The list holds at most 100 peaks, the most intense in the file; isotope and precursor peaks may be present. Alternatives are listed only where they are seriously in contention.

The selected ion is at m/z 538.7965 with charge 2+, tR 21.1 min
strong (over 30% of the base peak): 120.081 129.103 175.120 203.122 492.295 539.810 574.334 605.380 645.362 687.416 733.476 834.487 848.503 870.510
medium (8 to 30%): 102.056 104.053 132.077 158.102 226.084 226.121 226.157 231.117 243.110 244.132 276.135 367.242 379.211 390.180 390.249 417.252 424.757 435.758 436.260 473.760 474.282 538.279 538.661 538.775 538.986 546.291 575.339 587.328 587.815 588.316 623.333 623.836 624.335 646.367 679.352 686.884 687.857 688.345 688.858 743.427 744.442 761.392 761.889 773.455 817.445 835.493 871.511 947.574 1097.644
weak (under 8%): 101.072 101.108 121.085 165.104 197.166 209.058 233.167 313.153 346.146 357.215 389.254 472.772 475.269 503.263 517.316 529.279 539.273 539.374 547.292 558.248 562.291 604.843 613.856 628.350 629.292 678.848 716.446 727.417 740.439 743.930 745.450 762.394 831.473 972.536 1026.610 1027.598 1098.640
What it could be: {"NQFLGQTLR": "99%"}
Mass error: +0.9 ppm; Matched intensity: 22%; Protein: 4-hydroxy-3-methylbut-2-enyl diphosphate reductase (ispH, A0A8S0WGN4)
Peak labels:
175.120: y(1)
389.254: y(3)
517.316: y(4)
574.334: y(5)
687.416: y(6)
834.487: y(7)
243.110: b(2)
390.180: b(3)
503.263: b(4)
688.345: b(6)
472.772: y(8)-18^2
226.084: b(2)-17
475.269: a(4)
101.072: immonium Q
120.081: immonium F
121.085: immonium F isotope
575.339: y(5) isotope
835.493: y(7) isotope

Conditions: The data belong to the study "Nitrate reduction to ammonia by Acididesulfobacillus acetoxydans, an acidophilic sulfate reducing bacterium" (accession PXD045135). In terms of species, the sample is from Acididesulfobacillus acetoxydans. Digestion of the proteins employed trypsin. Instrument used: Orbitrap Exploris 480. Fragmentation used: HCD.